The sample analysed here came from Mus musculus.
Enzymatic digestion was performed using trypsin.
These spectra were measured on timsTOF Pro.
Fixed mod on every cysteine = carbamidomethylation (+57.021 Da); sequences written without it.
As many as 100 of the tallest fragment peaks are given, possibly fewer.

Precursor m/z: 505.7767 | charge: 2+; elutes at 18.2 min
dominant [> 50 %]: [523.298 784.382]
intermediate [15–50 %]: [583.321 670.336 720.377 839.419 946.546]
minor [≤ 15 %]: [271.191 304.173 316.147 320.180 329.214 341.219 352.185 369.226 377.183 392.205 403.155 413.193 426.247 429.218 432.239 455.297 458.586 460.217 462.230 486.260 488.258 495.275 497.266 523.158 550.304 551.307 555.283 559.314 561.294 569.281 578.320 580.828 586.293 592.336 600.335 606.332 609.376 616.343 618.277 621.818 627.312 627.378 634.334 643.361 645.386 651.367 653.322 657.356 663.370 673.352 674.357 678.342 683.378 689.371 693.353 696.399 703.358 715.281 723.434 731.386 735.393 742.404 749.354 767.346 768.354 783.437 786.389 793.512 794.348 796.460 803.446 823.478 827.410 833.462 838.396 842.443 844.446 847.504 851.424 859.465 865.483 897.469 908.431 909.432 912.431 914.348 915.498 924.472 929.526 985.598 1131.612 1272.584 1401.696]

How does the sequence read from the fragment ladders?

The 2+ precursor at m/z 505.7767 corresponds to a neutral mass of 1009.539 Da.

y fragments, read from the C-terminus, starting with one water and one proton (19.018):
y? 369.226: +350.208 = residues left unassigned
y? 426.247: +57.021 = G
y? 523.298: +97.051 = P
y? 670.336: +147.038 = M(+15.99)
y? 784.382: +114.046 = N
y? 897.469: +113.087 = L/I
From the last y ion to the intact peptide (MH+): 113.08 = L/I

b fragments, read from the N-terminus, starting with one proton (1.007):
b? 341.219: +340.212 = residues left unassigned
b? 488.258: +147.039 = M(+15.99)

Sequence with mass gaps: LLNM[Oxidation]PG(350.208 Da). I and L are not distinguished.

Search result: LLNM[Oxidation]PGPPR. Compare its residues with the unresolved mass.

350.208 = PPR (calculated 350.207)
The peptide's calculated mass is 1009.538 Da.

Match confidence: very high, 99%
Assignments: 341.219 [b3+], 369.226 [y3+], 426.247 [y4+], 488.258 [b4+], 497.266 [prec-NH3++], 523.298 [y5+], 670.336 [y6+], 720.377 [y7-CH4SO+], 767.346 [y7-NH3+], 784.382 [y7+], 833.462 [y8-CH4SO+], 897.469 [y8+]